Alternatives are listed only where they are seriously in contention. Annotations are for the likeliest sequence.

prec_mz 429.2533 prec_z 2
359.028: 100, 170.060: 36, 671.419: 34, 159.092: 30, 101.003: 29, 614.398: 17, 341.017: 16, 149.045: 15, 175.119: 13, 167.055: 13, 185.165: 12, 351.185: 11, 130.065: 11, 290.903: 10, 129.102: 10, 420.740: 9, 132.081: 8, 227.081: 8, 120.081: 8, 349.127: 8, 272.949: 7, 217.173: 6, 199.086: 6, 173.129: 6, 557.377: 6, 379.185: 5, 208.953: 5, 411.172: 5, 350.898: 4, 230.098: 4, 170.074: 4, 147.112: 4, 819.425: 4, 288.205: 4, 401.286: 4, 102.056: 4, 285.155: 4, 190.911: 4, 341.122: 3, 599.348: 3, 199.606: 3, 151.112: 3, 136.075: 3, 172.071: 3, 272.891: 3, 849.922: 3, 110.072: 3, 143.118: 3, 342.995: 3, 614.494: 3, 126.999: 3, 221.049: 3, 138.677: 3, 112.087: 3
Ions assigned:
- y(1), 175.12
- y(2), 288.21
- y(3), 401.29
- y(5), 557.38
- y(6), 614.40
- y(7), 671.42
- prec-NH3++, 420.74
- internal GGG, 172.07
- immonium R-NH3, 112.09
- immonium W, 159.09
Suggested sequence: WGGGVLLR [99%]
Chemical formula: C40H64N12O9
Calculated mass: 856.4919 Da
Error: +0.1 ppm
Bonds covered: 6 of 7
Protein: 60S ribosomal protein L8 (H312_03262, A0A059EX71)
Protein positions: 200-207
Taxon: Anncaliia algerae
Measured neutral mass: 856.492 Da

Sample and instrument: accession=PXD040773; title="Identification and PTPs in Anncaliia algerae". Organism(s): Anncaliia algerae. Spores germinated 2 h at 20 °C; polar tubes sonicated and purified by centrifugation; proteins extracted (total SDS/DTT, SDS, or sequential SDS then DTT), trypsin digested; nano-LC C18, Q Exactive HF-X, data-dependent acquisition, Mascot search. The sample: material: purified polar tubes from germinated spores; extract: 2.5% SDS extract. Proteins were proteolysed with trypsin. Fragment ions were generated by HCD.